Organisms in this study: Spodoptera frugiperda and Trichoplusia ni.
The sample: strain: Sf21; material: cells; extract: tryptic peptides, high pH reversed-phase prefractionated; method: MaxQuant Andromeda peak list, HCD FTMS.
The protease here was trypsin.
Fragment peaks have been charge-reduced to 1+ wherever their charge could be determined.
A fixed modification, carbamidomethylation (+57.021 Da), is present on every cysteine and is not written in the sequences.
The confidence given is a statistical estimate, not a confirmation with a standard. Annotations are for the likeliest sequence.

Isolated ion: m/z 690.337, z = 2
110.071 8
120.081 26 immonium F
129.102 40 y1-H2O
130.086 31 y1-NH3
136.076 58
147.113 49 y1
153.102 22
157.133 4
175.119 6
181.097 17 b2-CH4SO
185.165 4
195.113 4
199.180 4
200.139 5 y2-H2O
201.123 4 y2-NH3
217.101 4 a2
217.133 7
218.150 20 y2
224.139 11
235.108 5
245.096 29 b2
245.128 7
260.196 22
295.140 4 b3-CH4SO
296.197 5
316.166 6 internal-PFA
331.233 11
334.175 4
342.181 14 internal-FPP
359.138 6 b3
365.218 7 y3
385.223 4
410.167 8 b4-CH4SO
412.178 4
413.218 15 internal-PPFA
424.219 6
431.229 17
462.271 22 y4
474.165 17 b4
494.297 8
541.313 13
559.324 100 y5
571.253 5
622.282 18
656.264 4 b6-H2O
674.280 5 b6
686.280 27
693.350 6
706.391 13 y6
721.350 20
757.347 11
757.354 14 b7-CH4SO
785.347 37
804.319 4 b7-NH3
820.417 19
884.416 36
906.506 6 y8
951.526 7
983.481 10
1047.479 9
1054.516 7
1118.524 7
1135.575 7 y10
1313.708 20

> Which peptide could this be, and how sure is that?
PM[Oxidation]NDSLFPPFAK, 0.95

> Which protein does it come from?
Eukaryotic translation initiation factor 4 gamma 3 isoform X1 (LOC118281452, A0A9R0DKE6, Spodoptera frugiperda), residues 938 to 949; it is shared, with other genes numbering 1.

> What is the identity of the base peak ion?
The peak at m/z 559.324 is y5: the last 5 residues (PPFAK), charge 1+.